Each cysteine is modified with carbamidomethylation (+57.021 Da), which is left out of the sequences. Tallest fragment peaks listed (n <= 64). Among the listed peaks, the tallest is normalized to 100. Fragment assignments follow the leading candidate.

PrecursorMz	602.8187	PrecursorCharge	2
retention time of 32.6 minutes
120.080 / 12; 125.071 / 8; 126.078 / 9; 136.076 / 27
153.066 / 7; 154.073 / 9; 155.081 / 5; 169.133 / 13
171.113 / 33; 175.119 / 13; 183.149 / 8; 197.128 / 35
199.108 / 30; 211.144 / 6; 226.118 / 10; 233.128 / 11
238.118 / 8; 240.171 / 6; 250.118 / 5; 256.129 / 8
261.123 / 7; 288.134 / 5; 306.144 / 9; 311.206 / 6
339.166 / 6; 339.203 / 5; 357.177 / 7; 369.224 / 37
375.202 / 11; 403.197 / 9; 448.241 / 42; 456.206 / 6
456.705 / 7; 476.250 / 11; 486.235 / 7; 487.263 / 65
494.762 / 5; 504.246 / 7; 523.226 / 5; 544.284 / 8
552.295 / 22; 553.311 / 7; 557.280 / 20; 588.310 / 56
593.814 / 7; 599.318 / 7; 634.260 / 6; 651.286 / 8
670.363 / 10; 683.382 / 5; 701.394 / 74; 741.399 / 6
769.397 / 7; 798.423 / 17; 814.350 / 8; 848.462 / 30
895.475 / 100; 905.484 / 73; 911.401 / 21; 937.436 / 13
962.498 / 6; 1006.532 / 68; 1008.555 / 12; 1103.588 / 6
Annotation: immonium F at 120.080, a2 at 171.113, y1 at 175.119, b2 at 199.108, internal PTG-18 at 238.118, internal PTG at 256.129, internal TGF-18 at 288.134, internal TGF at 306.144, b4-18 at 339.166, b4 at 357.177, internal PTGF at 403.197, a5 at 476.250, b5-18 at 486.235, y5 at 487.263, y10-18^2 at 494.762, b5 at 504.246, y11^2 at 552.295, y6 at 588.310, p-18^2 at 593.814, b6-18 at 599.318, y7-18 at 683.382, y7 at 701.394, y8 at 848.462, y9 at 905.484, y10 at 1006.532, y11 at 1103.588
Suggested sequence: TPTGFLTPASGR, probability 99%
Modified residues: none; Calculated mass: 1203.6248 Da; Precursor mass error: -1.6 ppm; Intensity explained: 52%; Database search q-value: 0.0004; Measured neutral mass: 1203.623 Da; Order taken from the database: P8-G11

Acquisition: Protease used: trypsin. The instrument was Orbitrap Fusion.